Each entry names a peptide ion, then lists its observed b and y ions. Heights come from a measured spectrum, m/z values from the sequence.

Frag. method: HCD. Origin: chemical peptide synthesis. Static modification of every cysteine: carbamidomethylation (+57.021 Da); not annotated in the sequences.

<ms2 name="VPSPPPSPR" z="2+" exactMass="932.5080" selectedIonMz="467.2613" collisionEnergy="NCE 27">
<MZ>175.119 197.128 277.158 284.160 325.685 369.201 381.213 417.727 456.257 553.309 575.319 650.362 737.394 834.447</MZ>
<I>10 140 80 100 1000 90 20 510 90 220 30 290 370 60</I>
<assignment>"y1" "b2" "y5++" "b3" "y6++" "y7++" "b4" "y8++" "y4" "y5" "b6" "y6" "y7" "y8"</assignment>
</ms2>

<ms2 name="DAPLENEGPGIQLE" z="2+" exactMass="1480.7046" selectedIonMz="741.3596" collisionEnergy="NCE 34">
<MZ>148.060 187.071 261.145 284.124 389.203 397.208 526.251 559.309 640.294 656.361 713.383 769.336 826.358 980.432 1093.516 1221.575</MZ>
<I>950 130 1000 360 140 170 160 40 190 210 230 110 70 80 50 40</I>
<assignment>"y1" "b2" "y2" "b3" "y3" "b4" "b5" "y5" "b6" "y6" "y7" "b7" "b8" "b10" "b11" "b12"</assignment>
</ms2>

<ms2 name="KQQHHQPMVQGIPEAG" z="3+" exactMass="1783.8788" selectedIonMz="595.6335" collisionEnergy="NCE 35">
<MZ>147.076 257.161 276.119 373.172 385.219 394.202 442.728 508.248 522.278 557.782 621.812 650.322 659.337 706.864 787.396 1015.489 1114.557 1299.637</MZ>
<I>286 39 65 857 91 195 130 442 91 286 208 1000 104 364 286 52 78 39</I>
<assignment>"y2" "b2" "y3" "y4" "b3" "b6++" "b7++" "b8++" "b4" "b9++" "b10++" "b11++" "b5" "b12++" "b6" "b8" "b9" "b11"</assignment>
</ms2>

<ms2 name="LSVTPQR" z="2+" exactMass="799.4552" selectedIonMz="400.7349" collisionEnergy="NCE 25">
<MZ>175.119 201.123 251.143 300.192 300.677 303.178 400.230 401.239 501.278 600.346 687.378</MZ>
<I>60 470 30 20 30 20 840 180 730 1000 920</I>
<assignment>"y1" "b2" "y4++" "b3" "y5++" "y2" "y3" "b4" "y4" "y5" "y6"</assignment>
</ms2>

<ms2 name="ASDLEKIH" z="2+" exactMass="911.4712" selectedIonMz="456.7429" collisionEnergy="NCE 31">
<MZ>156.077 159.076 269.161 274.103 320.195 377.708 387.187 397.256 421.224 516.230 526.298 639.382 644.325 754.409 757.409 841.441</MZ>
<I>500 300 130 330 150 530 120 220 1000 60 500 330 50 460 130 110</I>
<assignment>"y1" "b2" "y2" "b3" "y5++" "y6++" "b4" "y3" "y7++" "b5" "y4" "y5" "b6" "y6" "b7" "y7"</assignment>
</ms2>

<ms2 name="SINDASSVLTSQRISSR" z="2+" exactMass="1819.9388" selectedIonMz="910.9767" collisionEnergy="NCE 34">
<MZ>175.119 201.123 262.151 315.166 349.183 430.193 462.267 524.299 588.262 617.349 660.865 696.384 753.897 810.919 867.461 934.506 1047.591</MZ>
<I>170 90 50 30 30 80 60 40 30 40 40 1000 40 80 30 50 50</I>
<assignment>"y1" "b2" "y2" "b3" "y3" "b4" "y4" "y9++" "b6" "y11++" "y12++" "y13++" "y14++" "y15++" "y16++" "y8" "y9"</assignment>
</ms2>

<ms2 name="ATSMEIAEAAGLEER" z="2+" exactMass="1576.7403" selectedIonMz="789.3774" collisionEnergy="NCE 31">
<MZ>173.092 175.119 260.124 304.162 391.165 433.204 520.207 546.288 603.310 633.291 674.347 704.328 745.384 833.371 874.427 904.408 945.464 1058.548 1187.590 1318.631 1405.663</MZ>
<I>70 140 90 190 60 130 210 60 430 60 380 30 490 20 490 10 1000 440 250 50 60</I>
<assignment>"b2" "y1" "b3" "y2" "b4" "y3" "b5" "y4" "y5" "b6" "y6" "b7" "y7" "b8" "y8" "b9" "y9" "y10" "y11" "y12" "y13"</assignment>
</ms2>

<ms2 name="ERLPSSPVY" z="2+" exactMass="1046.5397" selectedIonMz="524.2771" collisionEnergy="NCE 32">
<MZ>182.081 281.150 286.151 335.680 378.202 384.206 399.235 433.740 496.288 670.352 767.405 866.473</MZ>
<I>510 30 50 30 110 170 60 20 10 1000 20 490</I>
<assignment>"y1" "y2" "b2" "b6++" "y3" "b7++" "b3" "b8++" "b4" "b6" "b7" "b8"</assignment>
</ms2>

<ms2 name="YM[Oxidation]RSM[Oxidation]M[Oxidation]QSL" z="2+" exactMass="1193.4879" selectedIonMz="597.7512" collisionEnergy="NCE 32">
<MZ>132.102 219.134 277.623 311.106 347.193 351.141 424.659 467.207 488.688 494.228 532.204 554.239 701.275 848.310 884.396 976.369 1031.432 1063.401</MZ>
<I>510 1000 30 200 80 550 590 430 510 100 420 260 870 740 490 340 90 90</I>
<assignment>"y1" "y2" "b4++" "b2" "y3" "b5++" "b6++" "b3" "b7++" "y4" "b8++" "b4" "b5" "b6" "y7" "b7" "y8" "b8"</assignment>
</ms2>

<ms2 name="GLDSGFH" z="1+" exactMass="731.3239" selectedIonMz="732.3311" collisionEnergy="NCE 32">
<MZ>156.077 171.113 286.140 303.145 360.167 430.193 447.199 562.226 577.262 675.310</MZ>
<I>1000 30 40 230 130 60 300 100 50 30</I>
<assignment>"y1" "b2" "b3" "y2" "y3" "b5" "y4" "y5" "b6" "y6"</assignment>
</ms2>

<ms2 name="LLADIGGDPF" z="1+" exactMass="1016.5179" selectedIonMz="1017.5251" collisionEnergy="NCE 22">
<MZ>263.139 413.239 492.209 526.324 583.345 605.293 640.366 720.320 755.393 791.357 852.446</MZ>
<I>70 110 40 180 60 80 60 60 1000 60 20</I>
<assignment>"y2" "b4" "y5" "b5" "b6" "y6" "b7" "y7" "b8" "y8" "b9"</assignment>
</ms2>